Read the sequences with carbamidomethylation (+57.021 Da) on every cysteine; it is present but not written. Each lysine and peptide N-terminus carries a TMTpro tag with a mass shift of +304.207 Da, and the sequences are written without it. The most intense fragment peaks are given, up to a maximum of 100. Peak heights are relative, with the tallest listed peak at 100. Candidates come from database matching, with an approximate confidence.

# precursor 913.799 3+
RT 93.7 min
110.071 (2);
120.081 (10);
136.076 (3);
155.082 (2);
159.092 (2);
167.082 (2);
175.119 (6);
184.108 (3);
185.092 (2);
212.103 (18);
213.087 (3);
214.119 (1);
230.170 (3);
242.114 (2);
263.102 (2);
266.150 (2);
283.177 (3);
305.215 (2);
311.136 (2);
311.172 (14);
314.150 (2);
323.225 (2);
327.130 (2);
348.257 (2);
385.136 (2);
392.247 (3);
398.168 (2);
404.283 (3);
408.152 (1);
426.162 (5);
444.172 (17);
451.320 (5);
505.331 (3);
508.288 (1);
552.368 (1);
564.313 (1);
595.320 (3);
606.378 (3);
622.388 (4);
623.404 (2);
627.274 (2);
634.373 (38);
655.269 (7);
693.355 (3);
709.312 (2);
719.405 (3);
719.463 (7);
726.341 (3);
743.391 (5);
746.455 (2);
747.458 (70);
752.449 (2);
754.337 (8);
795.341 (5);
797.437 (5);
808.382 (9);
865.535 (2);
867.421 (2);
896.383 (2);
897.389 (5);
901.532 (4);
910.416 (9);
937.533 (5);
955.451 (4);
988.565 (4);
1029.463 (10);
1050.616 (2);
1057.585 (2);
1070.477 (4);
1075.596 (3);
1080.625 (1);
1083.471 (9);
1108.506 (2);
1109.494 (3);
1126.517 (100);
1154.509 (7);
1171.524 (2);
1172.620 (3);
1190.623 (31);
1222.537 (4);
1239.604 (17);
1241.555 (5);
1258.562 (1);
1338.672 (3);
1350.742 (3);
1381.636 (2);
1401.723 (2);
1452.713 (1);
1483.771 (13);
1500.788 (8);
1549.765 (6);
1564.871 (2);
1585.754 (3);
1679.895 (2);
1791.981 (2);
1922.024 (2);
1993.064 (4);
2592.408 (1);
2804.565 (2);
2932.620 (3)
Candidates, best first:
1. SLEIPGSSDPNVIPDGDFSSFVR [99%]
Modifications: only the fixed ones
Chemical formula: C115[13C]7H188N28[15N]2O41
Share of listed intensity explained: 68%
Precursor neutral mass: 2738.375 Da
Identified fragments: 120.08: immonium F, 155.08: int. PG, 175.12: y1, 184.11: int. PN-CO, 185.09: int. DP-CO, 212.10: int. PN, 213.09: int. DP, 214.12: int. NV, 242.11: int. PGS, 263.10: int. DF, 305.22: cleaved tag, 311.17: int. PNV, 327.13: int. DPN, 385.14: int. PDGD, 392.25: b1, 444.17: int. PGSSD, 505.33: b2, 508.29: y4, 595.32: y5, 606.38: a3, 634.37: b3, 719.46: a4, 747.46: b4, 901.53: b6, 988.57: b7, 1029.46: y9, 1057.59: b8-H2O, 1075.60: b8, 1108.51: y10-H2O, 1109.49: y10-NH3, 1126.52: y10, 1172.62: b9-H2O, 1190.62: b9, 1239.60: y11, 1338.67: y12, 1401.72: b11, 1452.71: y13, 1483.77: b12-NH3, 1500.79: b12, 1549.77: y14

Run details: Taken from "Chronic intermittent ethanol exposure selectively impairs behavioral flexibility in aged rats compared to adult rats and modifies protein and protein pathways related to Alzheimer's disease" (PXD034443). Derived from Rattus norvegicus. Conditions of this sample: material: hippocampus; time: young adult (8 weeks old at start); tmt mix: ethanol gavage and water gavage rats; fraction: 20. Digestion of the proteins employed trypsin. These spectra were measured on Q Exactive HF.